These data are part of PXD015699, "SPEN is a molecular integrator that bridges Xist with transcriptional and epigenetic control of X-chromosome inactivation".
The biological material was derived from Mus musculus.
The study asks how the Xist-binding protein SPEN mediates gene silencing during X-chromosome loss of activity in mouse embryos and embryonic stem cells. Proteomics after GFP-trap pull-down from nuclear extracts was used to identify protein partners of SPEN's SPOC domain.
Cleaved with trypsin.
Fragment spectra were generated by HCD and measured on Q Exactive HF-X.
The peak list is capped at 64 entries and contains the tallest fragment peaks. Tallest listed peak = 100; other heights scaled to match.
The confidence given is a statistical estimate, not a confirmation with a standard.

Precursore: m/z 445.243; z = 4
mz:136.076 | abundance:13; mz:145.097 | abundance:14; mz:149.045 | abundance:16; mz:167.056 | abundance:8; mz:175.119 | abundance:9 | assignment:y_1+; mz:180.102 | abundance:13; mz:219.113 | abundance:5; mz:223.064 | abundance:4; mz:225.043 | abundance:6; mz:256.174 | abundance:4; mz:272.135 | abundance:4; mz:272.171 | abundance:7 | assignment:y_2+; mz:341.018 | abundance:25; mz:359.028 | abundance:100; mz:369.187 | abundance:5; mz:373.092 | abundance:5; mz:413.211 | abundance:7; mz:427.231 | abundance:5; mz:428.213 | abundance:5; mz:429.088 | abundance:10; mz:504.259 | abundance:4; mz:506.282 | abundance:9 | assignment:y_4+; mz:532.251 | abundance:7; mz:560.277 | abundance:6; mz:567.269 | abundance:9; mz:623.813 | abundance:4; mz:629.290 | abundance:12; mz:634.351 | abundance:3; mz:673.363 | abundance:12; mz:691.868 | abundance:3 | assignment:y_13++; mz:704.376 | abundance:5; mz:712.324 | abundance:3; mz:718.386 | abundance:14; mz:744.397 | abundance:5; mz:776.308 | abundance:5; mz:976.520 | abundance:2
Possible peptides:
#1 GALGPPTAHGATLQPHPR: 0.90
Modifications: none
Elemental formula: C78H124N26O22
Theoretical neutral mass: 1776.9383 Da
Share of listed intensity explained: 8%
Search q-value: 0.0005
Organism: Mus musculus
Neutral mass: 1776.943 Da
Order not shown by the fragments: G1-P5, P6-Q14, P15-H16